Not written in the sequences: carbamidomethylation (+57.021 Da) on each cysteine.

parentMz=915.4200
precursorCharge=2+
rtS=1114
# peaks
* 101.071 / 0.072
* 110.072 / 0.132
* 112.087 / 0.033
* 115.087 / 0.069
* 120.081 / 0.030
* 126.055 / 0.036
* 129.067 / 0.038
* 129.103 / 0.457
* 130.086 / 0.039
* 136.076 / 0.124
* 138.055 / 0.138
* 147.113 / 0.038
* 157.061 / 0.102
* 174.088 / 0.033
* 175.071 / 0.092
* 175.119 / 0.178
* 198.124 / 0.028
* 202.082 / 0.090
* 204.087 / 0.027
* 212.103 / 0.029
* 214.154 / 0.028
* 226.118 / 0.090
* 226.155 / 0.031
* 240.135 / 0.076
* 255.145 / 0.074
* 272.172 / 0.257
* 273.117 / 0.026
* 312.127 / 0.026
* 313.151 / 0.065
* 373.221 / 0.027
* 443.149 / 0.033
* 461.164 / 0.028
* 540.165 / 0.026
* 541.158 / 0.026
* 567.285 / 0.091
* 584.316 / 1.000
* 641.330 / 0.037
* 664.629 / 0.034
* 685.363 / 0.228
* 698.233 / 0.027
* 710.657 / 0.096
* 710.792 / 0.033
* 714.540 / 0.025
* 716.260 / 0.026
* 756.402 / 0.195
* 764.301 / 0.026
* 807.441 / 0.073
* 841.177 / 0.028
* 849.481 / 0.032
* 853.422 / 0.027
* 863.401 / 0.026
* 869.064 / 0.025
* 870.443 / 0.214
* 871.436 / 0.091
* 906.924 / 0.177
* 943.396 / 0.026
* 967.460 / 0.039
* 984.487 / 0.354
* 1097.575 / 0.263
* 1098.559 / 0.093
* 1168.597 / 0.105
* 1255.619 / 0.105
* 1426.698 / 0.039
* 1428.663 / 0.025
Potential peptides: {"NSN[Deamidated]SGNSALNNATPNTPR": 0.90, "N[Deamidated]SNSGNSALNNATPNTPR": 0.05}
Modified residues: deamidation on N3; Precursor mass error: -2.5 ppm; Intensity explained: 56%; Organism: Homo sapiens; Order taken from the database: N1-S2, N3-S4, N6-S7, P14-N15
Fragment ions, assuming the first:
m/z 175.119: y1
m/z 272.172: y2
m/z 373.221: y3
m/z 584.316: y5
m/z 685.363: y6
m/z 756.402: y7
m/z 870.443: y8
m/z 984.487: y9
m/z 1097.575: y10
m/z 1168.597: y11
m/z 1426.698: y14
m/z 202.082: b2
m/z 461.164: b5
m/z 255.145: y2-NH3
m/z 567.285: y5-NH3
m/z 853.422: y8-NH3
m/z 967.460: y9-NH3
m/z 443.149: b5-H2O
m/z 174.088: a2
m/z 212.103: PN internal
m/z 273.117: NSA internal
m/z 313.151: TPN internal
m/z 112.087: imm(R-NH3)

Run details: The material is from Homo sapiens. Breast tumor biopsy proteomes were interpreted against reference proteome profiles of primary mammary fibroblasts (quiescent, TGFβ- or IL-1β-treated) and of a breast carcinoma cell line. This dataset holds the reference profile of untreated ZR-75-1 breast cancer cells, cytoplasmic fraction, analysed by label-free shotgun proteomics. Sample details: strain: ZR-75-1; material: cultured breast cancer cells; health: breast carcinoma cell line; method: label-free LC-MS/MS, Q Exactive. For digestion, trypsin was used. The fragments were produced by HCD.